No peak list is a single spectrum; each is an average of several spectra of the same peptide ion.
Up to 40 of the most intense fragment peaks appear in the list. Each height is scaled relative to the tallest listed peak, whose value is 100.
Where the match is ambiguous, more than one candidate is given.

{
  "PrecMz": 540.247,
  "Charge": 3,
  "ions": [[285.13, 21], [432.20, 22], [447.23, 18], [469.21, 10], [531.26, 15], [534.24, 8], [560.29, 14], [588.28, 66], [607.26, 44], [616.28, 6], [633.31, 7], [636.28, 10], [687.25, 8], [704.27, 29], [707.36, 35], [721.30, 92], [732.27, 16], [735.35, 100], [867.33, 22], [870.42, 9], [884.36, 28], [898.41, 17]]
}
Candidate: FHFVGFYNC(+57.02)WNK
Reliability: 99%
Molecular formula: C79H99N19O17S; Calculated monoisotopic mass: 1617.7187 Da; Explained intensity: 91%; Backbone bonds with an ion: 8 of 11; Residues the ladder does not order: F1-H2, W10-K12
Identified fragments: 285.13: b2+, 432.20: b3+, 447.23: y3+, 531.26: b4+, 534.24: precursor-H2O+++, 560.29: a5+, 588.28: b5+, 607.26: y4+, 704.27: y5-NH3+, 707.36: a6+, 721.30: y5+, 735.35: b6+, 867.33: y6-NH3+, 870.42: a7+, 884.36: y6+, 898.41: b7+

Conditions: The biological source of the sample is Zea mays. Fragmentation | CID.